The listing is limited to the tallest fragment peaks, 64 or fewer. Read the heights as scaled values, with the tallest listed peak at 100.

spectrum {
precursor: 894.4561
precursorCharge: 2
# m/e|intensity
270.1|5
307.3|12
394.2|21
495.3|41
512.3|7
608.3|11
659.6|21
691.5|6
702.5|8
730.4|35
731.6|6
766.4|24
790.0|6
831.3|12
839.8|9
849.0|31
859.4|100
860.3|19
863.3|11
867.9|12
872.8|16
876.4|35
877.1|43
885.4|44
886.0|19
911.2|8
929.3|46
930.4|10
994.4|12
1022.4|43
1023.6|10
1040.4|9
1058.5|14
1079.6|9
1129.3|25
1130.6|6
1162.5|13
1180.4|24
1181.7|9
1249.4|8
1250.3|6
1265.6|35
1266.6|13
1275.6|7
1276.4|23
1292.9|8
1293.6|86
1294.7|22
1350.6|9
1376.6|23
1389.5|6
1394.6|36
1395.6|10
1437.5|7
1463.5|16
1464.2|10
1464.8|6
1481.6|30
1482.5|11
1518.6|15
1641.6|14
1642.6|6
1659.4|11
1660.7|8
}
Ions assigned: 270.1: b2, 307.3: y2, 394.2: y3, 495.3: y4, 512.3: b4, 608.3: y5, 702.5: a6, 730.4: b6, 731.6: b6 13C, 766.4: y7, 859.4: b7, 860.3: b7 13C, 885.4: precursor-H2O++, 911.2: y8-H2O, 929.3: y8, 930.4: y8 13C, 994.4: a8, 1022.4: b8, 1023.6: b8 13C, 1040.4: y9-H2O, 1058.5: y9, 1079.6: b9, 1129.3: y10, 1162.5: b10-H2O, 1180.4: b10, 1275.6: b11-H2O, 1276.4: y11, 1293.6: b11, 1294.7: b11 13C, 1376.6: b12-H2O, 1389.5: y12, 1394.6: b12, 1395.6: b12 13C, 1464.8: b13-NH3, 1481.6: b13, 1482.5: b13 13C, 1518.6: y13, 1641.6: b14, 1642.6: b14 13C
Leading candidate: LRELFAEYGTITSC[Carbamidomethyl]K (confident, 99%)
Modifications: carbamidomethylation on C14; Calculated monoisotopic mass: 1786.8924 Da; Backbone bonds with an ion: 13 of 14; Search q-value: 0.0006; Source protein: Polyadenylate-binding protein (Os09g0115400, Q6YYV1); Protein's organism: Oryza sativa; Order not shown by the fragments: L1-R2

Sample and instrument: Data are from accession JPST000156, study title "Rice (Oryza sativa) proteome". The analysed material came from Oryza sativa. Experimental condition: material: undifferentiated cultured cells; extract: tryptic digest; fraction: IEF fraction 4. Digestion protease: trypsin. What were the spectra measured on? LTQ Orbitrap. Fragment masses are of low resolution, good to about 0.5 m/z.